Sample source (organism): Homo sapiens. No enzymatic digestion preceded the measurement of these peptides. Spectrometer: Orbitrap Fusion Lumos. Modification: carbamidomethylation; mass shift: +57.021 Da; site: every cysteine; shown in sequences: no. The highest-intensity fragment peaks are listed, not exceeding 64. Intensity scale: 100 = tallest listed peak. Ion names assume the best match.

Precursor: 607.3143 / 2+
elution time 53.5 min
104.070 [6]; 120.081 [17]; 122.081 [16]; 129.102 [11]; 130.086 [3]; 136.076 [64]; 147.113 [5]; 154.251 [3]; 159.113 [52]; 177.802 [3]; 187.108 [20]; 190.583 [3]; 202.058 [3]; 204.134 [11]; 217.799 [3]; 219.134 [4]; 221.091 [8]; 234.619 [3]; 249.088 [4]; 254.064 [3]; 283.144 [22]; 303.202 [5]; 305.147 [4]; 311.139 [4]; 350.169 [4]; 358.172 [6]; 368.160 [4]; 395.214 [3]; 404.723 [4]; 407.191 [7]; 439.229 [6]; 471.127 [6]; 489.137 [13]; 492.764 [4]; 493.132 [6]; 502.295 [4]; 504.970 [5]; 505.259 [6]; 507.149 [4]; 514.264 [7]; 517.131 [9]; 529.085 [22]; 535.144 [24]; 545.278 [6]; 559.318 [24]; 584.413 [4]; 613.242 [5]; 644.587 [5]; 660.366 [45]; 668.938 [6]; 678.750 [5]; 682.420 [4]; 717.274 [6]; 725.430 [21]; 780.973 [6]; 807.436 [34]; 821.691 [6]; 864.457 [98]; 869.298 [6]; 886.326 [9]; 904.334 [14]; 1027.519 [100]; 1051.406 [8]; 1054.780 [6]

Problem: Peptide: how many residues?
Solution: It contains 12 residues.

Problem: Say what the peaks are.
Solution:
m/z 1027.519: y10
m/z 864.457: y9
m/z 136.076: Imm-Y
m/z 159.113: a2
m/z 660.366: y7
m/z 807.436: y8
m/z 559.318: y6
m/z 187.108: b2
m/z 120.081: Imm-F
m/z 204.134: y2
m/z 129.102: y1-H2O
m/z 221.091: int(YG)
m/z 514.264: y10++
m/z 407.191: b4
m/z 358.172: int(TGAQ)
m/z 505.259: y10-H2O++
m/z 147.113: y1
m/z 303.202: y3
m/z 350.169: b3
m/z 368.160: int(YGF)
m/z 502.295: y5
m/z 395.214: y8-H2O++
m/z 130.086: y1-NH3

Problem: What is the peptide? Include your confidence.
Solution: SVYGFTGAQVGK
Confidence in the match: 0.99

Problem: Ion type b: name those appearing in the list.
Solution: b2, b3 and b4.